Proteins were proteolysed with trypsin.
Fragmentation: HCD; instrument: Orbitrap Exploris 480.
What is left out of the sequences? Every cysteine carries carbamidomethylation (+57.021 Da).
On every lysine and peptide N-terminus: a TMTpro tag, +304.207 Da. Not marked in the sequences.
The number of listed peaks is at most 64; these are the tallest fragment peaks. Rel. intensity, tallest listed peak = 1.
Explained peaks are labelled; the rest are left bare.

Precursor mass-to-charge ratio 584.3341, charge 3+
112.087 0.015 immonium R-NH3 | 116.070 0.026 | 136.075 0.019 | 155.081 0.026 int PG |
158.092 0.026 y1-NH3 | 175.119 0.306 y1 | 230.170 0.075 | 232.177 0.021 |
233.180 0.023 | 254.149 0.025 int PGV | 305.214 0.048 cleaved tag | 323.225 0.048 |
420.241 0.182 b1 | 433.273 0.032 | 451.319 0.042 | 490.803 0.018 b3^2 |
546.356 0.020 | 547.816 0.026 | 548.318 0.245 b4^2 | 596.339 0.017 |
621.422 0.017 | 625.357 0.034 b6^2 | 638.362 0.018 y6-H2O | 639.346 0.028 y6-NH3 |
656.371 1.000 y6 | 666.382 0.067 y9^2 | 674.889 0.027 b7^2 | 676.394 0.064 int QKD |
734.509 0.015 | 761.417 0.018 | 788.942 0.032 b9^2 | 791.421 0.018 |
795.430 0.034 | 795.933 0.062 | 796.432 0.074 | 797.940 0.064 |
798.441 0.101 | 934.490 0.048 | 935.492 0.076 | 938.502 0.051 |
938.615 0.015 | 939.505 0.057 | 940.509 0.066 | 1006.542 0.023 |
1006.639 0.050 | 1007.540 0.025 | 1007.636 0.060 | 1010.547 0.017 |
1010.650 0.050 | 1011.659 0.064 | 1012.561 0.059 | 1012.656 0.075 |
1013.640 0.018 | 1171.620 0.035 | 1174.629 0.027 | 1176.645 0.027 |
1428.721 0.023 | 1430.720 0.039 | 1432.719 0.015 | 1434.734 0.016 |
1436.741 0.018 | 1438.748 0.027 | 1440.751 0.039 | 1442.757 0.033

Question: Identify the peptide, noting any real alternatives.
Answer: N[Deamidated]QKDPGVLDR
ID confidence: 98%

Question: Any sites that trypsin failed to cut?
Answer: 1: after K3.

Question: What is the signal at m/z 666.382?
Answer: m/z 666.382 corresponds to y9^2, i.e. the last 9 residues (QKDPGVLDR), charge 2+.

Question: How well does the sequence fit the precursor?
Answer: Using the theoretical m/z of 584.3363, one obtains an error of -3.7 ppm.